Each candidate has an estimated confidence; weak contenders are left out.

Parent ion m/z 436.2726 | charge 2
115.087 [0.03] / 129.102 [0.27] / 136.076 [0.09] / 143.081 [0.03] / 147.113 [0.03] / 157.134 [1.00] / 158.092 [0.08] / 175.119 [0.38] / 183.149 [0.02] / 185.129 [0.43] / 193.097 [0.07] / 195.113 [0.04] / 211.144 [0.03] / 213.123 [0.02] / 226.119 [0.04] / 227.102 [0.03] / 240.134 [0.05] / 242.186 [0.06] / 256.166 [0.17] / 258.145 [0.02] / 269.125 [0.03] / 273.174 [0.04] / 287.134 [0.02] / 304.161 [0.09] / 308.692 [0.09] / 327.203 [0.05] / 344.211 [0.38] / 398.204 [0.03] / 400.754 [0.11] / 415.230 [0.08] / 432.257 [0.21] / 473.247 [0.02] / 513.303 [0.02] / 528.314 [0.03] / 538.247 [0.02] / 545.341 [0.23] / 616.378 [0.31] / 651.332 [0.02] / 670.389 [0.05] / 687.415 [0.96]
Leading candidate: AIAALKER
Conf.: high
Modified residues: none; Theoretical neutral mass: 870.5287 Da; Observed mass: 870.531 Da; Stretches of unproven order: none
Peak identities:
115.087 [0.03] <internal AA-CO> / 129.102 [0.27] <?> / 136.076 [0.09] <?> / 143.081 [0.03] <internal AA> / 147.113 [0.03] <?> / 157.134 [1.00] <a2> / 158.092 [0.08] <y1-NH3> / 175.119 [0.38] <y1> / 183.149 [0.02] <?> / 185.129 [0.43] <b2> / 193.097 [0.07] <?> / 195.113 [0.04] <?> / 211.144 [0.03] <?> / 213.123 [0.02] <?> / 226.119 [0.04] <?> / 227.102 [0.03] <?> / 240.134 [0.05] <internal KE-H2O> / 242.186 [0.06] <internal LK> / 256.166 [0.17] <b3> / 258.145 [0.02] <internal KE> / 269.125 [0.03] <?> / 273.174 [0.04] <y4++> / 287.134 [0.02] <y2-NH3> / 304.161 [0.09] <y2> / 308.692 [0.09] <y5++> / 327.203 [0.05] <b4> / 344.211 [0.38] <y6++> / 398.204 [0.03] <?> / 400.754 [0.11] <y7++> / 415.230 [0.08] <y3-NH3> / 432.257 [0.21] <y3> / 473.247 [0.02] <?> / 513.303 [0.02] <?> / 528.314 [0.03] <y4-NH3> / 538.247 [0.02] <?> / 545.341 [0.23] <y4> / 616.378 [0.31] <y5> / 651.332 [0.02] <?> / 670.389 [0.05] <y6-NH3> / 687.415 [0.96] <y6>

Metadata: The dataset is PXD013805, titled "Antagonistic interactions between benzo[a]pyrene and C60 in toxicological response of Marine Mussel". Source organism: Mytilus galloprovincialis. The sample: material: digestive gland. Digested with trypsin. The spectra were recorded on LTQ Orbitrap Velos.